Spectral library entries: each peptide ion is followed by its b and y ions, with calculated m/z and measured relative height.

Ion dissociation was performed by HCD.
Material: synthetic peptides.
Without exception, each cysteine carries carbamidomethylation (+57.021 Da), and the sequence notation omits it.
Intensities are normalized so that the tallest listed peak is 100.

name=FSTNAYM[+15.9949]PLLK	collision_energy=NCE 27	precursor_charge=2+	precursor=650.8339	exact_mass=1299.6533
# peak_mz;Relative intensity [%];Annotation
147.1128;17;y1
235.1077;28;b2
260.1969;13;y2
336.1554;2;b3
373.2809;2;y3
390.7198;1;y6++
426.2384;2;y7++
450.1983;6;b4
470.3337;60;y4
483.2599;7;y8++
521.2354;16;b5
533.7837;15;y9++
577.2997;4;y10++
617.3691;35;y5
684.2988;2;b6
780.4324;100;y6
831.3342;3;b7
851.4695;62;y7
965.5125;52;y8
1041.4709;1;b9
1066.5602;37;y9
1153.5922;16;y10

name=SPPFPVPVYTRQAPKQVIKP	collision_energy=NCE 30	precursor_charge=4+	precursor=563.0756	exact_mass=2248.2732
# peak_mz;Relative intensity [%];Annotation
116.0706;37;y1
185.0921;53;b2
244.1656;14;y2
282.1448;12;b3
357.2496;2;y3
429.2133;11;b4
456.3181;2;y4
526.2660;4;b5
542.3226;32;y14+++
575.3455;3;y15+++
584.3766;2;y5
607.6964;32;y16+++
625.3344;4;b6
656.7192;16;y17+++
689.0701;23;y18+++
714.9197;4;y12++
764.4539;5;y13++
809.5244;2;y7
812.9803;81;y14++
862.5145;12;y15++
911.0409;100;y16++
984.5751;5;y17++

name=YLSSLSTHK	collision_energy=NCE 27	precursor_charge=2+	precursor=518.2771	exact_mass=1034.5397
# peak_mz;Relative intensity [%];Annotation
147.1128;2;y1
277.1547;27;b2
284.1717;3;y2
364.1867;4;b3
380.2034;7;y7++
385.2194;2;y3
436.7455;8;y8++
472.2514;6;y4
585.3355;5;y5
672.3675;10;y6
759.3995;100;y7
872.4836;10;y8

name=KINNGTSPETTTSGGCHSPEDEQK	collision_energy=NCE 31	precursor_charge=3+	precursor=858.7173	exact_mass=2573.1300
# peak_mz;Relative intensity [%];Annotation
147.1128;36;y1
242.1863;14;b2
275.1714;31;y2
356.2292;17;b3
404.2140;24;y3
485.2173;14;y8++
519.2409;21;y4
622.2540;16;y11++
628.3413;20;b6
665.7700;23;y12++
715.3734;47;b7
745.3363;100;y6
817.3416;13;y15++
832.3683;56;y7
871.8918;13;b17++
915.4078;21;b18++
930.3892;48;y17++
941.4687;26;b9
969.4272;21;y8
973.9053;29;y18++
1042.5164;15;b10
1052.9398;11;y20++
1085.9689;21;b21++
1129.4579;13;y9
1150.4902;36;b22++
1166.9828;23;y22++
1214.5195;13;b23++
1223.5248;11;y23++
1243.5007;30;y11
1330.5328;36;y12
1532.6282;11;y14

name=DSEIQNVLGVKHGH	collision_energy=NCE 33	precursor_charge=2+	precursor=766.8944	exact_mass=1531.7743
# peak_mz;Relative intensity [%];Annotation
156.0768;64;y1
203.0663;21;b2
213.0982;45;y2
332.1089;100;b3
350.1571;66;y3
374.2166;2;y7++
445.1929;30;b4
478.2521;49;y4
480.7723;2;y9++
544.8016;7;y10++
573.2515;9;b5
577.3205;10;y5
601.3436;10;y11++
634.3420;63;y6
665.8649;3;y12++
687.2944;12;b6
689.3597;1;b13++
709.3810;5;y13++
747.4260;70;y7
786.3629;16;b7
846.4944;21;y8
899.4469;2;b8
956.4683;2;b9
960.5374;33;y9
1055.5367;2;b10
1088.5959;16;y10
1201.6801;5;y11

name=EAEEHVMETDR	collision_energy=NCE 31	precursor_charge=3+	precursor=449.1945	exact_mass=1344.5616
# peak_mz;Relative intensity [%];Annotation
175.1190;40;y1
196.1004;4;y3++
201.0870;6;b2
290.1459;15;y2
391.1936;62;y3
444.2056;54;y7++
508.7269;20;y8++
520.2361;84;y4
573.2482;26;y9++
608.7668;14;y10++
651.2767;100;y5
750.3451;53;y6
887.4040;6;y7

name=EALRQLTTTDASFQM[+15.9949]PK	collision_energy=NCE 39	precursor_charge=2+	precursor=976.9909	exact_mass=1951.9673
# peak_mz;Relative intensity [%];Annotation
147.1128;36;y1
201.0870;9;b2
244.1656;100;y2
314.1711;3;b3
391.2010;11;y3
470.2722;15;b4
565.2960;13;b10++
598.3307;8;b5
600.8146;4;b11++
711.4148;15;b6
812.4625;13;b7
1014.5579;6;b9
1129.5848;62;b10
1200.6219;8;b11
1287.6539;20;b12
1434.7223;13;b13
1562.7809;13;b14

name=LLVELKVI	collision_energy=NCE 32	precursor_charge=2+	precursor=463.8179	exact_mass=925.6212
# peak_mz;Relative intensity [%];Annotation
132.1019;20;y1
227.1754;100;b2
231.1703;7;y2
326.2438;7;b3
350.7338;6;y6++
359.2653;33;y3
455.2864;18;b4
472.3493;25;y4
601.3920;28;y5
700.4603;59;y6
795.5339;9;b7
813.5444;15;y7

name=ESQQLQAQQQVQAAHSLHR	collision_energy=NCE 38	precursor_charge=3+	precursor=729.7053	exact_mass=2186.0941
# peak_mz;Relative intensity [%];Annotation
175.1190;40;y1
217.0819;2;b2
312.1779;25;y2
325.1801;11;y5++
345.1405;7;b3
360.6986;2;y6++
396.2172;5;y7++
425.2619;15;y3
460.2465;6;y8++
473.1991;9;b4
509.7807;6;y9++
512.2939;51;y4
573.8100;6;y10++
586.2831;6;b5
637.8392;9;y11++
649.3528;54;y5
701.8685;7;y12++
714.3417;1;b6
720.3900;53;y6
737.3871;27;y13++
785.3788;2;b7
791.4271;64;y7
801.4164;9;y14++
857.9584;10;y15++
919.4857;100;y8
1018.5541;60;y9
1029.5330;2;y18++
1146.6127;35;y10
1274.6713;22;y11
1402.7299;8;y12
1473.7670;5;y13